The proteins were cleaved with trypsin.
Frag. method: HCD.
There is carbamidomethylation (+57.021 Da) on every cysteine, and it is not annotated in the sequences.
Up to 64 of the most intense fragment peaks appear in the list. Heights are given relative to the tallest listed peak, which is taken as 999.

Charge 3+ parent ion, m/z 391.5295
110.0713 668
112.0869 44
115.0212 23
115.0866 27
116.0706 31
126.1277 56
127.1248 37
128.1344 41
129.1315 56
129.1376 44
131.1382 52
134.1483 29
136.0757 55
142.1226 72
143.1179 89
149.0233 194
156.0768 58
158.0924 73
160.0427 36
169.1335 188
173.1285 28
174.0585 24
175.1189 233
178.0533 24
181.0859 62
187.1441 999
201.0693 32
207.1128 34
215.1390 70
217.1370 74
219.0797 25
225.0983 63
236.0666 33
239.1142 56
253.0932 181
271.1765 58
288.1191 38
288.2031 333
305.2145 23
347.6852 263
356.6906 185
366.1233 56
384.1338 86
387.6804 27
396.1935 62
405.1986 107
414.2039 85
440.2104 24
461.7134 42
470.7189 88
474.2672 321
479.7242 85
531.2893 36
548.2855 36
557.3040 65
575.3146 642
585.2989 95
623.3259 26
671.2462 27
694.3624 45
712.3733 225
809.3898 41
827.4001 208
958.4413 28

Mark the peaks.
- Imm-H, 110.0713
- Imm-R-NH3, 112.0869
- y1-NH3, 158.0924
- y1, 175.1189
- a2, 187.1441
- b2, 215.1390
- DH-CO internal, 225.0983
- HT internal, 239.1142
- DH internal, 253.0932
- y2-NH3, 271.1765
- TGE internal, 288.1191
- y2, 288.2031
- y6-H2O 2+, 347.6852
- y6 2+, 356.6906
- MDH internal, 384.1338
- y7-H2O 2+, 405.1986
- y7 2+, 414.2039
- y8-H2O 2+, 470.7189
- y4, 474.2672
- y8 2+, 479.7242
- y5-H2O, 557.3040
- y5, 575.3146
- y6-H2O, 694.3624
- y6, 712.3733
- y7-H2O, 809.3898
- y7, 827.4001
- y8, 958.4413

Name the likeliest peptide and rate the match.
{"TLMDHTGELR": 0.99}

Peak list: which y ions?
y1, y2, y4, y5, y6, y7 and y8.

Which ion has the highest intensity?
Peak at m/z 187.1441, assigned a2: the first 2 residues (TL), charge 1+, minus CO.

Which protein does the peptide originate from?
Glycine N-acyltransferase-like protein Keg1 (Keg1, Q9DCY0, Mus musculus), residues 219 to 228.